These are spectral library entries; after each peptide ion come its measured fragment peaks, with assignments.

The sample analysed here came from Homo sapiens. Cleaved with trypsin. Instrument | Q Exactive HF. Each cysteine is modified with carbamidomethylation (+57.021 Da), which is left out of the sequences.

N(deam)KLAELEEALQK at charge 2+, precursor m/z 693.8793
[
m=129.103 i=1.00 = y1-H2O
m=1030.545 i=0.61 = y9
m=226.119 i=0.48 = b2-H2O
m=244.130 i=0.37 = b2
m=1143.631 i=0.36 = y10
m=147.113 i=0.30 = y1
m=959.506 i=0.26 = y8
m=357.217 i=0.25 = b3
m=339.204 i=0.25 = b3-H2O
m=830.464 i=0.21 = y7
m=215.103 i=0.21
m=209.093 i=0.19
m=717.387 i=0.19 = y6
m=258.145 i=0.18 = y2-NH3
m=136.076 i=0.17
m=443.215 i=0.16 = int AELE
m=120.081 i=0.16
m=426.200 i=0.16
m=213.087 i=0.16
m=187.108 i=0.15
m=275.172 i=0.15 = y2
m=130.087 i=0.15 = y1-NH3
m=910.497 i=0.15
m=459.296 i=0.14 = y4
m=949.516 i=0.14
m=770.398 i=0.13
m=781.458 i=0.13
m=388.257 i=0.13 = y3
m=175.119 i=0.13
m=110.072 i=0.13
m=330.129 i=0.13 = int EEA
m=201.124 i=0.12
m=756.381 i=0.11
m=212.104 i=0.11
m=588.340 i=0.11 = y5
m=643.293 i=0.11
m=184.109 i=0.11
m=428.252 i=0.11 = b4
m=539.287 i=0.11 = b5-H2O
m=229.119 i=0.11
]
Assignment confidence: 0.98